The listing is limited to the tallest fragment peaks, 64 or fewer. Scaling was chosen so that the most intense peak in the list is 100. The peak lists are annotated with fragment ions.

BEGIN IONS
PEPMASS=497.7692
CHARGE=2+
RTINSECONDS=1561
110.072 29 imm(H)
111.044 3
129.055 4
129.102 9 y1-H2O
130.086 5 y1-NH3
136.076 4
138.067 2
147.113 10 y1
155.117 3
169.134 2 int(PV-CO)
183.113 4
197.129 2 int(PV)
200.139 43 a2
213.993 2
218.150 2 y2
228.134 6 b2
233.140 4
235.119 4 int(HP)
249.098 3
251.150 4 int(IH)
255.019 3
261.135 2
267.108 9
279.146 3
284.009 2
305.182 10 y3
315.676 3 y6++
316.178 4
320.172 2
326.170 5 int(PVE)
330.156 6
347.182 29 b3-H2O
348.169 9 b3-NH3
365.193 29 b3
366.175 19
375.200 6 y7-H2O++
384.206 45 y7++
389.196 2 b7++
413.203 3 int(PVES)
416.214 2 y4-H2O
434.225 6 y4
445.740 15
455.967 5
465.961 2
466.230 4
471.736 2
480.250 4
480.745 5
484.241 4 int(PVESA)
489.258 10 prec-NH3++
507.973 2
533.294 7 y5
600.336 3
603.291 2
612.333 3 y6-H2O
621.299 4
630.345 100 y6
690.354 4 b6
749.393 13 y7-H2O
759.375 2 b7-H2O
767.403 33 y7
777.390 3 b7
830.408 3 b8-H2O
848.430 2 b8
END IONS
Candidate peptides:
1. NIHPVESAK: almost certain
Theoretical neutral mass: 993.5243 Da | Explained intensity: 78% | Protein match: Nucleobindin-2 (NUCB2, P80303) | Protein positions: 36-44 | Taxon: Homo sapiens

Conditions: The sample material stems from Homo sapiens. Fragmentation mode: HCD.